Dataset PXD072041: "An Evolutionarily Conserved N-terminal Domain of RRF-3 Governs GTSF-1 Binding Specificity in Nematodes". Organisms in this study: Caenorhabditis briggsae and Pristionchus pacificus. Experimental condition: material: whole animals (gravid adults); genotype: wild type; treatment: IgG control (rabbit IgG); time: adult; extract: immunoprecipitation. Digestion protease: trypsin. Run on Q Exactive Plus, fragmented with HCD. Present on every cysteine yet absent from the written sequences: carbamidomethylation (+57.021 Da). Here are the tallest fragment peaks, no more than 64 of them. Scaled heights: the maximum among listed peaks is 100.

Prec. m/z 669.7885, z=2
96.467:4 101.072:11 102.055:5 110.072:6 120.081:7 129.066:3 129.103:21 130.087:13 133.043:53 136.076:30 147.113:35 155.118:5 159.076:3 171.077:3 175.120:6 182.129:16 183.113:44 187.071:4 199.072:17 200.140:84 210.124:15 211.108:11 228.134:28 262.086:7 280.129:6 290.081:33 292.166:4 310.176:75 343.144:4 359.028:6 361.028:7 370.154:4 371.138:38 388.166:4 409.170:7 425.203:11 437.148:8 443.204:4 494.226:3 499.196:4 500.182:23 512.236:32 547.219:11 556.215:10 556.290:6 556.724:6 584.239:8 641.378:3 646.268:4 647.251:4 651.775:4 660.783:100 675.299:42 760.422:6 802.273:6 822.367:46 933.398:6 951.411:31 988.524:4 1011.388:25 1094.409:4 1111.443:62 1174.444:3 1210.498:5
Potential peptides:
1. QVCEFYSDYK (99%)
Modifications: only the fixed ones
Formula: C60H83N13O20S
Calculated monoisotopic mass: 1337.5598 Da
Explained intensity: 82%
Order not shown by the fragments: none
Marked peaks: prec-H2O^2 660.78, a2 200.14, y2 310.18, y8 1111.44, imm(C(cam)) 133.04, y6 822.37, y5 675.30, b3-NH3 371.14, y1 147.11, int. CE 290.08, y4 512.24, y7 951.41, imm(Y) 136.08, b2 228.13, b8-H2O 1011.39, b4-NH3 500.18, y1-H2O 129.10, b2-H2O 210.12, y1-NH3 130.09, a1 101.07, b2-NH3 211.11, y8-H2O^2 547.22, y3 425.20, int. CEF 437.15, imm(F) 120.08, int. CE-CO 262.09, y7-H2O 933.40, y9 1210.50, imm(E) 102.06, b4-H2O 499.20, y8-NH3 1094.41, b5-H2O 646.27, b3-H2O 370.15, y2-H2O 292.17, b5-NH3 647.25, b3 388.17, b9-H2O 1174.44, y4-H2O 494.23